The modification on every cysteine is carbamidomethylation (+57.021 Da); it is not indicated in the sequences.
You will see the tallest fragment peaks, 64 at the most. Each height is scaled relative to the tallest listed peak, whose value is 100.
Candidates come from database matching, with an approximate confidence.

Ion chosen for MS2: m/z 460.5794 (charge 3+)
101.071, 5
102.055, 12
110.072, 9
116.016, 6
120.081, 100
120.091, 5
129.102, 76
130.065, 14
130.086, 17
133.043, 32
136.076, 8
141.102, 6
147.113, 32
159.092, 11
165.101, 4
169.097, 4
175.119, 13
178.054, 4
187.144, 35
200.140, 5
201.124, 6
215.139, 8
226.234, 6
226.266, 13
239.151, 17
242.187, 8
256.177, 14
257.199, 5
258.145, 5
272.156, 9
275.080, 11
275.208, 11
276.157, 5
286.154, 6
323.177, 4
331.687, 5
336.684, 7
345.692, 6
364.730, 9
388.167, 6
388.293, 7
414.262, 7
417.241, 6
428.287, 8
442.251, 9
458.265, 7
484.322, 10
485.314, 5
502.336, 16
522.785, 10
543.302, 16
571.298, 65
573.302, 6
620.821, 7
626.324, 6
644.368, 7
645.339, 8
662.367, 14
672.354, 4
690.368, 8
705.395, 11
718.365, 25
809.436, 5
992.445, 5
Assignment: VRWEFCNLKK, 0.99
Modified residues: only the fixed ones
Formula: C63H98N18O15S
Monoisotopic mass: 1378.7180 Da
Matched intensity: 67%
Bonds covered: 7 of 9
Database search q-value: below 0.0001
Measured neutral mass: 1378.716 Da
Residues the ladder does not order: V1-R2, W3-E4
Fragment annotation: 102.055 [E immonium] | 120.081 [b2-NH3²⁺] | 129.102 [y1-H2O] | 130.086 [y1-NH3] | 133.043 [C(cam) immonium] | 147.113 [y1] | 159.092 [W immonium] | 239.151 [b2-NH3] | 242.187 [int(LK)] | 256.177 [b2] | 257.199 [y2-H2O] | 275.080 [int(CN)] | 275.208 [y2] | 286.154 [b4²⁺] | 323.177 [y5-NH3²⁺] | 331.687 [y5²⁺] | 388.167 [int(CNL)] | 388.293 [y3] | 414.262 [a3] | 484.322 [y4-H2O] | 485.314 [y4-NH3] | 502.336 [y4] | 543.302 [a4] | 571.298 [b4] | 645.339 [y5-NH3] | 662.367 [y5] | 690.368 [parent²⁺] | 718.365 [b5] | 809.436 [y6] | 992.445 [b7]

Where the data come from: Digestion enzyme: trypsin. The experiment used Orbitrap Exploris 480 as its mass spectrometer.